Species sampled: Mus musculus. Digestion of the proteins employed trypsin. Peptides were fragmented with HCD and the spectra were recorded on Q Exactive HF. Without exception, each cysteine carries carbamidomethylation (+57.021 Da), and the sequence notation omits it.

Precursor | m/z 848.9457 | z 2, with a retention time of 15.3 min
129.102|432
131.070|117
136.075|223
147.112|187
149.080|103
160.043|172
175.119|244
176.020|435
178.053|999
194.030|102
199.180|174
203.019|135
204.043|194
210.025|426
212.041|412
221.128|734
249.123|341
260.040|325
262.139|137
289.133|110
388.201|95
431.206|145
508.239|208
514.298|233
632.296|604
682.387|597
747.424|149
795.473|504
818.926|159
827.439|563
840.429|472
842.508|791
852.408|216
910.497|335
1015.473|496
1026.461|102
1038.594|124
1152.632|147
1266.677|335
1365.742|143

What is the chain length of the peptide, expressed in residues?
14 residues in total.

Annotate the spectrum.
175.119  y1
514.298  y4
682.387  y6
795.473  y7
910.497  y8
1038.594  y9
1152.632  y10
1266.677  y11
1365.742  y12
747.424  y13^2
204.043  b1
431.206  b3
840.429  parent-NH3^2

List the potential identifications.
- (carb)-CKVNNKDLPAPIER (good)

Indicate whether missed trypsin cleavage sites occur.
After K2 and K6; 2 in total.

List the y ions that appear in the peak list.
y1, y4, y6, y7, y8, y9, y10, y11, y12 and y13.

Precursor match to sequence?
Using the theoretical m/z of 848.9436, one obtains an error of +2.5 ppm.

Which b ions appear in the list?
b1 and b3.